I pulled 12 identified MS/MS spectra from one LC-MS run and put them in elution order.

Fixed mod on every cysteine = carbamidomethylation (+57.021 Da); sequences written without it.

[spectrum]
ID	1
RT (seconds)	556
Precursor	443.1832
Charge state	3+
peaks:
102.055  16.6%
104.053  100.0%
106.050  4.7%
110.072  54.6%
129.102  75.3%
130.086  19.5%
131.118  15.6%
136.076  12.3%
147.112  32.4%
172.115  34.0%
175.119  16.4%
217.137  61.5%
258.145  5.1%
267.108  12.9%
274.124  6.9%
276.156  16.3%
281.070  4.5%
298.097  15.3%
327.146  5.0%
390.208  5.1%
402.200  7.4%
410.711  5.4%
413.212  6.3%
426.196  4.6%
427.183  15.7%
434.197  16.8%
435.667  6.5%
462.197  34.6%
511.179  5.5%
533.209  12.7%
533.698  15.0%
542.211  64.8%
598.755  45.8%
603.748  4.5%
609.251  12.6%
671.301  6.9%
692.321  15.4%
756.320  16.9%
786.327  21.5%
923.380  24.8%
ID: MLCHDEEHEK
Match probability: 90%
Calculated mass: 1326.5333 Da
Precursor mass error: -4.1 ppm
Measured neutral mass: 1326.528 Da
Labelled peaks: {"y1": 147.112, "y2": 276.156, "y3": 413.212, "y5": 671.301, "y6": 786.327, "y7": 923.380, "y7(2+)": 462.197, "y9(2+)": 598.755, "b4": 542.211, "y1-18": 129.102, "y1-17": 130.086, "y2-18": 258.145, "y5-18(2+)": 327.146, "y8-18(2+)": 533.209, "y8-17(2+)": 533.698, "a2": 217.137, "int. EH": 267.108, "int. LC": 274.124, "int. CH": 298.097, "int. HDEE": 511.179, "imm E": 102.055, "imm M": 104.053, "imm H": 110.072}

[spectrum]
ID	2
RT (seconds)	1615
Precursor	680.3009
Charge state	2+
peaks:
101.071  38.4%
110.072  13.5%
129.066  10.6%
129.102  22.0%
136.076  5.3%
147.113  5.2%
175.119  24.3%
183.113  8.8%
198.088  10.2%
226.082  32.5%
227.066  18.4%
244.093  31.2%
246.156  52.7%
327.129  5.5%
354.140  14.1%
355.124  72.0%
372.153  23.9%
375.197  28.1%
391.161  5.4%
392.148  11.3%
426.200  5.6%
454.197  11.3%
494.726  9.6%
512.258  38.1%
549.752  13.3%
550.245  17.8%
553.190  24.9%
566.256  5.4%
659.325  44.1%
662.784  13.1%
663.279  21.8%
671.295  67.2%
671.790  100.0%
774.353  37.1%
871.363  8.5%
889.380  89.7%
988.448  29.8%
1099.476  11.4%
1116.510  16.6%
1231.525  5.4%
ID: QDQVDDFHEAR
Match probability: 99%
Calculated mass: 1358.5851 Da
Precursor mass error: +1.6 ppm
Measured neutral mass: 1358.587 Da
Labelled peaks: {"y1": 175.119, "y2": 246.156, "y3": 375.197, "y4": 512.258, "y5": 659.325, "y6": 774.353, "y7": 889.380, "y8": 988.448, "y8(2+)": 494.726, "y9": 1116.510, "y10": 1231.525, "b2": 244.093, "b3": 372.153, "y7-18": 871.363, "y9-17": 1099.476, "y9-18(2+)": 549.752, "y9-17(2+)": 550.245, "b2-18": 226.082, "b2-17": 227.066, "b3-18": 354.140, "b3-17": 355.124, "b4-17": 454.197, "a1": 101.071, "parent-18(2+)": 671.295, "parent-17(2+)": 671.790, "imm H": 110.072}

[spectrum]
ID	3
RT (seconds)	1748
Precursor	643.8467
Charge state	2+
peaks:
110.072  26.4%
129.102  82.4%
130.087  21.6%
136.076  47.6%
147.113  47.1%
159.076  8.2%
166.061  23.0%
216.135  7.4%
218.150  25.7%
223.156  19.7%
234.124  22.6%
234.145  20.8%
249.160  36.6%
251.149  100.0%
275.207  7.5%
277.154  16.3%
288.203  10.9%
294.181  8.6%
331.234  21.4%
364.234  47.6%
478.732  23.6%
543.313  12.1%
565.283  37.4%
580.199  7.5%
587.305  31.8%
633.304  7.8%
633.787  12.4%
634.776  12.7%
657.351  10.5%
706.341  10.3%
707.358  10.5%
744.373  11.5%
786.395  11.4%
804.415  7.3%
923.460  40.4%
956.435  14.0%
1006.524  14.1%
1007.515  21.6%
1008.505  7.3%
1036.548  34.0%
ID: LHLHENPDLAK
Match probability: 99%
Calculated mass: 1285.6779 Da
Precursor mass error: +0.7 ppm
Measured neutral mass: 1285.679 Da
Labelled peaks: {"y1": 147.113, "y2": 218.150, "y3": 331.234, "y5": 543.313, "y6": 657.351, "y7": 786.395, "y8": 923.460, "y9": 1036.548, "y10(2+)": 587.305, "b2": 251.149, "b3": 364.234, "b6": 744.373, "b8(2+)": 478.732, "y1-18": 129.102, "y1-17": 130.087, "a2": 223.156, "imm H": 110.072}

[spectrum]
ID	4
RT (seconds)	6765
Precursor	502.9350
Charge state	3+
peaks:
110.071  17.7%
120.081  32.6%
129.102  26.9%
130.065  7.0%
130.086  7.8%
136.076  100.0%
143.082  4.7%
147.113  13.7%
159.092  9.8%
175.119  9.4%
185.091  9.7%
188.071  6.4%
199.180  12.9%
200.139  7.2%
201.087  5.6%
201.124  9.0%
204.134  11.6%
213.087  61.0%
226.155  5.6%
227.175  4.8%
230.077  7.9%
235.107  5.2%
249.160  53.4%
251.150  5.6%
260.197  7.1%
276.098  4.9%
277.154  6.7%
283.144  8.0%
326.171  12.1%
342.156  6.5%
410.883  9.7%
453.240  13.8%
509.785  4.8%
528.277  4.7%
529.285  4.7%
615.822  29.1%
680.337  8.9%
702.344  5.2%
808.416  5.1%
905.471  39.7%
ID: LYPDIPKEEAFGK
Match probability: 99%
Calculated mass: 1505.7766 Da
Precursor mass error: +4.4 ppm
Measured neutral mass: 1505.783 Da
Labelled peaks: {"y1": 147.113, "y2": 204.134, "y7": 808.416, "y8": 905.471, "y8(2+)": 453.240, "y9(2+)": 509.785, "y11(2+)": 615.822, "y11(3+)": 410.883, "b2": 277.154, "y1-18": 129.102, "y1-17": 130.086, "a2": 249.160, "int. PD-28": 185.091, "int. EA": 201.087, "int. PD": 213.087, "int. PK": 226.155, "int. PDI": 326.171, "int. PKEEAF": 702.344, "imm F": 120.081, "imm Y": 136.076}

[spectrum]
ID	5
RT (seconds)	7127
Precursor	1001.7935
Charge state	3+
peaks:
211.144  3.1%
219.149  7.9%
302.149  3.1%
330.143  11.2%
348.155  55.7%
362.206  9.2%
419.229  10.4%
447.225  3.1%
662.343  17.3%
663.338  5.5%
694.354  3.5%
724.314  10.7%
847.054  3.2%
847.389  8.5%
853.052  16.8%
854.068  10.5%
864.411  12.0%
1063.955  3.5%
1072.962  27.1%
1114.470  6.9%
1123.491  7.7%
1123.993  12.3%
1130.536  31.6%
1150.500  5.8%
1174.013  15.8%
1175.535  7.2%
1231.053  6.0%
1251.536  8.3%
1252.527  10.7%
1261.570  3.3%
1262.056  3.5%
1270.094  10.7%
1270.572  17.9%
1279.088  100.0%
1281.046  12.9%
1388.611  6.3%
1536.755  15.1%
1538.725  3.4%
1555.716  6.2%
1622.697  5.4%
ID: EAFVPLTTPSSNHSFHTGNDSDSGTLER
Match probability: 90%
Calculated mass: 3002.3642 Da
Precursor mass error: -1.8 ppm
Measured neutral mass: 3002.359 Da
Labelled peaks: {"y6": 662.343, "y8": 864.411, "y11": 1150.500, "y12": 1251.536, "y13": 1388.611, "y15": 1622.697, "y20(2+)": 1072.962, "y21(2+)": 1123.491, "y22(2+)": 1174.013, "y24(2+)": 1279.088, "b3": 348.155, "b4": 447.225, "y8-17": 847.389, "y20-18(2+)": 1063.955, "y21-18(2+)": 1114.470, "y24-18(2+)": 1270.094, "y24-17(2+)": 1270.572, "b3-18": 330.143, "a4": 419.229, "int. PL": 211.144, "y21(2+) iso1": 1123.993}

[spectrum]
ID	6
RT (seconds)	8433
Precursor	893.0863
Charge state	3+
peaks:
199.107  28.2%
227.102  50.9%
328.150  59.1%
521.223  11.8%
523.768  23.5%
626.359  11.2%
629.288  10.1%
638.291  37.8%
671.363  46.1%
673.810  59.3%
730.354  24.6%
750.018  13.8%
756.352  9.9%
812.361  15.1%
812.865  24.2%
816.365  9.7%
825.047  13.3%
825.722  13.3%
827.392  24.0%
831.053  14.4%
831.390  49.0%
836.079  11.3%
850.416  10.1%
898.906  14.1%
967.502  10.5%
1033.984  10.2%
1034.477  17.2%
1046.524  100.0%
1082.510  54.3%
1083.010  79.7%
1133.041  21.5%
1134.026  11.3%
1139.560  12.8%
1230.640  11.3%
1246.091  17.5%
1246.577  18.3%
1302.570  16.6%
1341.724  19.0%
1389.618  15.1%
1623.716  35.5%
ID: SVPETPTAVTAPHSSSWDTYYQPR
Match probability: 90%
Calculated mass: 2676.2456 Da
Precursor mass error: -3.2 ppm
Measured neutral mass: 2676.237 Da
Labelled peaks: {"y6": 827.392, "y10": 1302.570, "y11": 1389.618, "y13": 1623.716, "y13(2+)": 812.361, "y18(2+)": 1033.984, "y19(2+)": 1082.510, "y20(2+)": 1133.041, "y22(2+)": 1246.091, "y22(3+)": 831.053, "int. PET": 328.150, "y13(2+) iso1": 812.865, "y19(2+) iso1": 1083.010}

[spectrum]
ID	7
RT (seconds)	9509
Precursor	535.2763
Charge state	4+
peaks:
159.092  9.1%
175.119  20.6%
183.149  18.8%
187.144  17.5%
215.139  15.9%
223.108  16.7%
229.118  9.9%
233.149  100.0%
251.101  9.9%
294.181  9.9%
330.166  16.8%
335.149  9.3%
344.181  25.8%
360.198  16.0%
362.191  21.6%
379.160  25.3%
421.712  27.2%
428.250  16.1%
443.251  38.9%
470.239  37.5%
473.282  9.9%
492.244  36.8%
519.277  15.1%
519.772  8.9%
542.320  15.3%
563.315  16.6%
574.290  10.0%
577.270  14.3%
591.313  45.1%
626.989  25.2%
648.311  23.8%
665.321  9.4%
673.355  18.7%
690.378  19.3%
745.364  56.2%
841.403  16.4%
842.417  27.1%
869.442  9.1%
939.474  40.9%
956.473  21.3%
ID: MKPLWHMFKPPPALECR
Match probability: 99%
Calculated mass: 2137.0787 Da
Precursor mass error: -1.2 ppm
Measured neutral mass: 2137.076 Da
Labelled peaks: {"y1": 175.119, "y2": 335.149, "y4": 577.270, "y5": 648.311, "y6": 745.364, "y7": 842.417, "y7(2+)": 421.712, "y8": 939.474, "y8(2+)": 470.239, "y15(3+)": 626.989, "b9-18(2+)": 591.313, "int. PLWHM": 665.321, "imm W": 159.092}

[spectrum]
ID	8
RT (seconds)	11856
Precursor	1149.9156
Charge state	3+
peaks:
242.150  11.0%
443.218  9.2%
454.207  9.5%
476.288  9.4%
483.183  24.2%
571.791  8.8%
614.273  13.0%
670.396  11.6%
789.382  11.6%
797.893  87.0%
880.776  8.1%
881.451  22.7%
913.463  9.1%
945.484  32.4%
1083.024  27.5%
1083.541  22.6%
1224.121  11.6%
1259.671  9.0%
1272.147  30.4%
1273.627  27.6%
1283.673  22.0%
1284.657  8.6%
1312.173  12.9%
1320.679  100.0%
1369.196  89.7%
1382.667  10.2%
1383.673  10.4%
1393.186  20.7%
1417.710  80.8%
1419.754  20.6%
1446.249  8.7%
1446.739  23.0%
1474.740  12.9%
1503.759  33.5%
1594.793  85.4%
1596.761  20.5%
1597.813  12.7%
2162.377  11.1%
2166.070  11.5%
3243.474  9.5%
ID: EALEGGGPPPPPALPTWSVPNGPSPEEVEQQKR
Match probability: 90%
Calculated mass: 3446.7106 Da
Precursor mass error: +4.2 ppm
Measured neutral mass: 3446.725 Da
Labelled peaks: {"y9(2+)": 571.791, "y12": 1383.673, "y14": 1594.793, "y14(2+)": 797.893, "y19(2+)": 1083.024, "y23(2+)": 1272.147, "y24(2+)": 1320.679, "y25(2+)": 1369.196, "y26(2+)": 1417.710, "y27(2+)": 1446.249, "y28(2+)": 1474.740, "b4": 443.218, "b7": 614.273, "b14": 1283.673, "y14-17(2+)": 789.382, "y24-17(2+)": 1312.173, "int. PPPAL": 476.288, "y27(2+) iso1": 1446.739}

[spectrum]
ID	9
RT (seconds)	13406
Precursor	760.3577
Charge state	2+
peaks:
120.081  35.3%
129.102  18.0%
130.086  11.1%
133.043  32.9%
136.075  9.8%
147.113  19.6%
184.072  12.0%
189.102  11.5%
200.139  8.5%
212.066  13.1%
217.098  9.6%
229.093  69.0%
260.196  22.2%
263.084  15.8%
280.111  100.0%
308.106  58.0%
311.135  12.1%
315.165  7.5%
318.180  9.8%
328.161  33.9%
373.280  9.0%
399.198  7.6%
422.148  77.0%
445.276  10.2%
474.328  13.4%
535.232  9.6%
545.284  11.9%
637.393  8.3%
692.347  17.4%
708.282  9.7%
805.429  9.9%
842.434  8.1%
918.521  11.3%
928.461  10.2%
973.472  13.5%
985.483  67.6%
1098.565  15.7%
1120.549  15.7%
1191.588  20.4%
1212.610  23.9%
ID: CFNIGCMYTILK
Match probability: 99%
Calculated mass: 1518.7033 Da
Precursor mass error: -1.6 ppm
Measured neutral mass: 1518.701 Da
Labelled peaks: {"y1": 147.113, "y2": 260.196, "y3": 373.280, "y4": 474.328, "y5": 637.393, "y7": 928.461, "y8": 985.483, "y9": 1098.565, "y10": 1212.610, "b2": 308.106, "b3": 422.148, "b4": 535.232, "y1-18": 129.102, "y1-17": 130.086, "a1": 133.043, "a2": 280.111, "imm F": 120.081, "imm Y": 136.075}

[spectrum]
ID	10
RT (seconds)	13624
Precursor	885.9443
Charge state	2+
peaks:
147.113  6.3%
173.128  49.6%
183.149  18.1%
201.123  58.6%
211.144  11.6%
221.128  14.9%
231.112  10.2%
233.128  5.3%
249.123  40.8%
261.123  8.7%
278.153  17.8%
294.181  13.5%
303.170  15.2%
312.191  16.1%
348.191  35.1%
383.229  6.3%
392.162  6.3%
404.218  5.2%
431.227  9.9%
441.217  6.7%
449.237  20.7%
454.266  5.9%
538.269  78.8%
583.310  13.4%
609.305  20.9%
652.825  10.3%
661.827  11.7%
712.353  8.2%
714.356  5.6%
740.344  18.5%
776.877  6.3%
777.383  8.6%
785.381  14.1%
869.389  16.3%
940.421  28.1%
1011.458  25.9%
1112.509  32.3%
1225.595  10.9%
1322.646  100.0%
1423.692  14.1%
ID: SLFTPLTAAEMAPYMK
Match probability: 99%
Calculated mass: 1769.8732 Da
Precursor mass error: +0.5 ppm
Measured neutral mass: 1769.874 Da
Labelled peaks: {"y1": 147.113, "y2": 278.153, "y3": 441.217, "y4": 538.269, "y5": 609.305, "y6": 740.344, "y7": 869.389, "y8": 940.421, "y9": 1011.458, "y10": 1112.509, "y11": 1225.595, "y12": 1322.646, "y12(2+)": 661.827, "y13": 1423.692, "y13(2+)": 712.353, "b2": 201.123, "b3": 348.191, "b4": 449.237, "y2-17": 261.123, "y12-18(2+)": 652.825, "y14-18(2+)": 776.877, "b4-18": 431.227, "a2": 173.128, "int. PL-28": 183.149, "int. PL": 211.144, "int. FT-28": 221.128, "int. FT-18": 231.112, "int. FT": 249.123, "int. TPL-18": 294.181, "int. TPL": 312.191, "int. PLTA": 383.229, "int. PYM": 392.162, "int. PLTAA": 454.266, "int. PLTAAE": 583.310, "y14-18(2+) iso1": 777.383}

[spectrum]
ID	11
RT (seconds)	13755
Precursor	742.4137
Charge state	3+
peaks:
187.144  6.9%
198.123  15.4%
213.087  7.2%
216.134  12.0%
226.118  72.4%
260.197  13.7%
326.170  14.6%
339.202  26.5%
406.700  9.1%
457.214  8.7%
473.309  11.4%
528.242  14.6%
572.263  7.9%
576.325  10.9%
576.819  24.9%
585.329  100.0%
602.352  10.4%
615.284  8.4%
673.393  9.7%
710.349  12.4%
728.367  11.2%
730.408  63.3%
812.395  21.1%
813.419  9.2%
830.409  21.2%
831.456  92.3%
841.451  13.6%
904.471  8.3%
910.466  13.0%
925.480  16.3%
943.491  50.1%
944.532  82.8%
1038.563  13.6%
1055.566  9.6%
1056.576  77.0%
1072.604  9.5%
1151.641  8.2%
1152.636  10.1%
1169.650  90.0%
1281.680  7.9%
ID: SKPDLMASLLPQLTGAENVLK
Match probability: 99%
Calculated mass: 2224.2137 Da
Precursor mass error: +2.5 ppm
Measured neutral mass: 2224.219 Da
Labelled peaks: {"y2": 260.197, "y4": 473.309, "y5": 602.352, "y6": 673.393, "y7": 730.408, "y8": 831.456, "y9": 944.532, "y10": 1072.604, "y11": 1169.650, "y11(2+)": 585.329, "b2": 216.134, "b8": 830.409, "b9": 943.491, "b10": 1056.576, "b12": 1281.680, "y10-17": 1055.566, "y11-18": 1151.641, "y11-17": 1152.636, "y11-18(2+)": 576.325, "y11-17(2+)": 576.819, "b2-18": 198.123, "b8-18": 812.395, "b8-18(2+)": 406.700, "b9-18": 925.480, "b10-18": 1038.563, "int. PD": 213.087, "int. PQ": 226.118, "int. PDL": 326.170, "int. LPQ": 339.202, "int. PDLM": 457.214, "int. PDLMAS": 615.284}

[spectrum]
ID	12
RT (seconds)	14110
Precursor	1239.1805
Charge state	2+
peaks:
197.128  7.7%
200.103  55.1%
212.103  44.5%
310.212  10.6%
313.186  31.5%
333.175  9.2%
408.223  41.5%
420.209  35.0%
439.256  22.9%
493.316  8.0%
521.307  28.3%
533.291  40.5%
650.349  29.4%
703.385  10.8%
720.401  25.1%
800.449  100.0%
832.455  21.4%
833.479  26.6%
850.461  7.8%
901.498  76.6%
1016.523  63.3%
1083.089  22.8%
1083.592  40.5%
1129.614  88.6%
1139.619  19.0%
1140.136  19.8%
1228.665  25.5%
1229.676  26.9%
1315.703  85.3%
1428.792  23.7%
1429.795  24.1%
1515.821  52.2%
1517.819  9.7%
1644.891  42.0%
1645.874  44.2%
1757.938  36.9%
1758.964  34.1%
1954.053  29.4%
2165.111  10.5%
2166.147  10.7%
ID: AQLPNPVLESISVIDTPGILSGEK
Match probability: 99%
Calculated mass: 2476.3425 Da
Precursor mass error: +1.6 ppm
Measured neutral mass: 2476.346 Da
Labelled peaks: {"y3": 333.175, "y4": 420.209, "y5": 533.291, "y8": 800.449, "y9": 901.498, "y10": 1016.523, "y11": 1129.614, "y12": 1228.665, "y13": 1315.703, "y14": 1428.792, "y15": 1515.821, "y17": 1757.938, "y19": 1954.053, "y21(2+)": 1083.089, "y22(2+)": 1139.619, "b2": 200.103, "b3": 313.186, "b7": 720.401, "b8": 833.479, "int. PV": 197.128, "int. PN": 212.103, "int. PVL": 310.212, "int. PNPV": 408.223, "int. PVLE": 439.256, "int. PNPVL": 521.307, "int. PNPVLE": 650.349, "y21(2+) iso1": 1083.592, "y12 iso1": 1229.676, "y14 iso1": 1429.795}

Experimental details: Species sampled: Homo sapiens. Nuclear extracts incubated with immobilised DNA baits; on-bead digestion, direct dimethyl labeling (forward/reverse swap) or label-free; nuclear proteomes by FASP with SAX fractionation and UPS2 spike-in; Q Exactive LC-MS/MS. Recorded for this sample: material: peripheral blood mononuclear cell nuclear extract; treatment: none (nuclear proteome); extract: nuclear extract, FASP digest; method: label-free, SAX fractionation; fraction: SAX pH 6. Frag. method: HCD.